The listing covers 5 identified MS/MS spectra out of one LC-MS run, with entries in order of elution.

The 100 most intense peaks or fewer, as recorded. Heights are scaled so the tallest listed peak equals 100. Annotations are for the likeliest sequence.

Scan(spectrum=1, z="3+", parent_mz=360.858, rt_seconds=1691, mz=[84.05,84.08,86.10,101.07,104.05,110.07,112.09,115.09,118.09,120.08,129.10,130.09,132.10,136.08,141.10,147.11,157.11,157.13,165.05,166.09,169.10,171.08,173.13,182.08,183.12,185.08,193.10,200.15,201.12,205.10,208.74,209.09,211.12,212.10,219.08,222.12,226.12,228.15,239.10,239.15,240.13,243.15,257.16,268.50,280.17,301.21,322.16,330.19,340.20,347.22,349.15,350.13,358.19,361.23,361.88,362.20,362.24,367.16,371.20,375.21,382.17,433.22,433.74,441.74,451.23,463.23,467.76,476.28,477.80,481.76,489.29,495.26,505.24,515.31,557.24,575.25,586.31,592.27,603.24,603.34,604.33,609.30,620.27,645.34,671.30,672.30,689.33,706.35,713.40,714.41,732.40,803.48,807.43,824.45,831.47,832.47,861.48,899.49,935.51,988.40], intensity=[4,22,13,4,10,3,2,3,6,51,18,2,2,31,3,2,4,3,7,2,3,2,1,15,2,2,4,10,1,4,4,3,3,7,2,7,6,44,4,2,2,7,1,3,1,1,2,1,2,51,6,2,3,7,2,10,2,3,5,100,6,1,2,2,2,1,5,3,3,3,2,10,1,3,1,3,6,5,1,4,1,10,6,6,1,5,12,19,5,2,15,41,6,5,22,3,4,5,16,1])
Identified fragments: y1 = 182.08, y2 = 239.10, y3 = 367.16, y4 = 495.26, y5 = 609.30, y6 = 706.35, b2 = 228.15, b3 = 375.21, b5 = 586.31, b8 = 899.49, y3-H2O = 349.15, y3-NH3 = 350.13, y5-NH3 = 592.27, y6-NH3 = 689.33, b2-NH3 = 211.12, b3-NH3 = 358.19, b7-H2O = 824.45, b8-NH3++ = 441.74, a2 = 200.15, a3 = 347.22, int PN = 212.10, int NK = 243.15, int KQ = 257.16, int PNK = 340.20, int NKQ = 371.20, imm. Q-NH3 = 84.05, imm. K-NH3 = 84.08, imm. Q = 101.07, imm. R-NH3 = 112.09, imm. F = 120.08, imm. Y = 136.08
Best candidate: RAFPNKQGY [99%]
Share of listed intensity explained: 58%

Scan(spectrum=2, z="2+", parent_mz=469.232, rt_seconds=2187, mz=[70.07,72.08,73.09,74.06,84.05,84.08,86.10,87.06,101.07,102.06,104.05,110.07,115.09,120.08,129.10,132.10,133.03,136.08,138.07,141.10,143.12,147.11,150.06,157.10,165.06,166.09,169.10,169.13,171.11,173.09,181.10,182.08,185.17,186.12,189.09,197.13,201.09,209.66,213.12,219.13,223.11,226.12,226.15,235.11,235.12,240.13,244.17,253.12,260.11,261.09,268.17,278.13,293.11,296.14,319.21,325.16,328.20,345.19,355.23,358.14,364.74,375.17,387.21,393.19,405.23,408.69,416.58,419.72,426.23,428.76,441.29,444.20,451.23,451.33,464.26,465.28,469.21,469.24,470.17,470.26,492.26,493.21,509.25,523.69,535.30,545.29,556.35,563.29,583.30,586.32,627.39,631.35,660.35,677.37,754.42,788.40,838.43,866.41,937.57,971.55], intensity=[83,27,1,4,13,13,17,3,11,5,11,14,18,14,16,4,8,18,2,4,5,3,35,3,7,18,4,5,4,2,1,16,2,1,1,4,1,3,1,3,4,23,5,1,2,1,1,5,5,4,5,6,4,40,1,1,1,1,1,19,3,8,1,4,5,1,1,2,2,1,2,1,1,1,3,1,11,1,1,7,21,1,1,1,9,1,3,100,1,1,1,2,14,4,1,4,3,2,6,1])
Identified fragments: y1 = 150.06, y3 = 375.17, b3 = 296.14, b4 = 393.19, b5 = 492.26, b6 = 563.29, b7 = 660.35, b8 = 788.40, y2-H2O = 260.11, y2-NH3 = 261.09, y3-NH3 = 358.14, b3-H2O = 278.13, a5 = 464.26, a6 = 535.30, int AP-CO = 141.10, int VA-CO = 143.12, int AP = 169.10, int PV-CO = 169.13, int VA = 171.11, int PV = 197.13, int PQ = 226.12, int HP = 235.12, int PVA = 268.17, int AHPV = 405.23, imm. P = 70.07, imm. V = 72.08, imm. Q-NH3 = 84.05, imm. Q = 101.07, imm. M = 104.05, imm. H = 110.07, imm. V iso1 = 73.09
Best candidate: SAHPVAPQM [99%]
Share of listed intensity explained: 64%

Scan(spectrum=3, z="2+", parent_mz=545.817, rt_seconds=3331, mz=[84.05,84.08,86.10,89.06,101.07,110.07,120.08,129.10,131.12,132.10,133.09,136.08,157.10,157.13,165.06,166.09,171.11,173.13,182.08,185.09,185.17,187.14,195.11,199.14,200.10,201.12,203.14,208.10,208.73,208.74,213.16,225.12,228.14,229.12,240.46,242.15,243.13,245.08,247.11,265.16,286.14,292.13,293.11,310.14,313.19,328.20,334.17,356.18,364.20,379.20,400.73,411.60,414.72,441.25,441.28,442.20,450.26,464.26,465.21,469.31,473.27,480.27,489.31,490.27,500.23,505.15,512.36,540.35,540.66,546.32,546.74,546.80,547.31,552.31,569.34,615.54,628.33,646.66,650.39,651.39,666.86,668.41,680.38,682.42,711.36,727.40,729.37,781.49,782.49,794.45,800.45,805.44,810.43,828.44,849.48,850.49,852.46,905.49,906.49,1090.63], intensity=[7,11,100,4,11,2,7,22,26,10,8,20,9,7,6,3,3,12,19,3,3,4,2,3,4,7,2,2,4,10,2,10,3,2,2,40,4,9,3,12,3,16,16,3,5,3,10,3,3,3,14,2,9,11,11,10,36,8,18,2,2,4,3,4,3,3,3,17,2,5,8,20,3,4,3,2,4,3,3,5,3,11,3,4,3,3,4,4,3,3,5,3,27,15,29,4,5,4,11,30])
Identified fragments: y1 = 182.08, y2 = 310.14, y5 = 650.39, y7 = 849.48, b2 = 242.15, b3 = 313.19, b5 = 569.34, b6 = 682.42, b7 = 781.49, y2-H2O = 292.13, y2-NH3 = 293.11, b2-NH3 = 225.12, b5-NH3 = 552.31, parent = 1090.63, int AQK = 328.20, int AQKL = 441.28, int QKLV = 469.31, imm. Q-NH3 = 84.05, imm. K-NH3 = 84.08, imm. L/I = 86.10, imm. Q = 101.07, imm. Y = 136.08, y7 iso1 = 850.49
Best candidate: LQAQKLVQY [99%]
Share of listed intensity explained: 40%

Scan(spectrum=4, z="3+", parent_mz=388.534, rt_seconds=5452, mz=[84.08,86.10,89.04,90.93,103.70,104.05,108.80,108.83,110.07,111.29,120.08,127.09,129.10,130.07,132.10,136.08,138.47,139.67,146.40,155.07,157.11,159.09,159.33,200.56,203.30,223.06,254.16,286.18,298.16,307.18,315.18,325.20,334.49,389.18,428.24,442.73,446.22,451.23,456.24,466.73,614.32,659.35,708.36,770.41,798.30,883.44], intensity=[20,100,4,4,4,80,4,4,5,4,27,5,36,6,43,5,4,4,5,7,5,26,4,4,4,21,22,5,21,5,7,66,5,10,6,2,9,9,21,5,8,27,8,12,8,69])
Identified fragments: y1 = 132.10, y5 = 708.36, b2 = 254.16, b3 = 325.20, b4 = 456.24, b6 = 770.41, b7++ = 451.23, b3-H2O = 307.18, b7-H2O = 883.44, a4 = 428.24, int WK = 315.18, int MWK = 446.22, imm. K-NH3 = 84.08, imm. L/I = 86.10, imm. M = 104.05, imm. W = 159.09
Best candidate: RPAMWKMML [99%]
Share of listed intensity explained: 66%

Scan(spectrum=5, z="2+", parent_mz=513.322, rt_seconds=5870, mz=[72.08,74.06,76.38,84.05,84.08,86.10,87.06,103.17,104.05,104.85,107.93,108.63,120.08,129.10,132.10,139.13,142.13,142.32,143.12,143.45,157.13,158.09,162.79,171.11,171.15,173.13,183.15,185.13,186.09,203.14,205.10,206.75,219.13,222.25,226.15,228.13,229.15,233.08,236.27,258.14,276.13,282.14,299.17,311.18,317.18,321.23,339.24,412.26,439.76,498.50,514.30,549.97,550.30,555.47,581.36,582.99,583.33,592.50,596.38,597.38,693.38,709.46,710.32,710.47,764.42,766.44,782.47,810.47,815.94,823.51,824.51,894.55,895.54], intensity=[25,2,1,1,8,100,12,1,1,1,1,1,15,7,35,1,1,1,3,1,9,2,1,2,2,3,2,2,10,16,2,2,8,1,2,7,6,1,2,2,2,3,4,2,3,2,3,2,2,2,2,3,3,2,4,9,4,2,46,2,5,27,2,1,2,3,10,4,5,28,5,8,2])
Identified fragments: y1 = 132.10, y2 = 203.14, y3 = 317.18, b2 = 226.15, b3 = 339.24, b6 = 596.38, b7 = 709.46, b8 = 823.51, b8++ = 412.26, b9 = 894.55, y2-H2O = 185.13, y3-H2O = 299.17, b3-H2O = 321.23, int GL-CO = 143.12, int NA-CO = 158.09, int GL = 171.11, int NA = 186.09, int LN = 228.13, int LSG = 258.14, int PLSGLL = 581.36, imm. K-NH3 = 84.08, imm. L/I = 86.10, imm. N = 87.06, b6 iso1 = 597.38, b7 iso1 = 710.47, b8 iso1 = 824.51, b9 iso1 = 895.54
Best candidate: KPLSGLLNAL [99%]
Share of listed intensity explained: 66%

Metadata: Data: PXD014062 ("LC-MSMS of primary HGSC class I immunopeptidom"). Sample from Homo sapiens. Sample conditions: material: ovarian tumor tissue; clinical group: high-grade serous ovarian carcinoma; extract: MHC class I immunoprecipitated peptides (W6/32). Digestion protocol: none (no protease). Mass spectrometer: Q Exactive HF.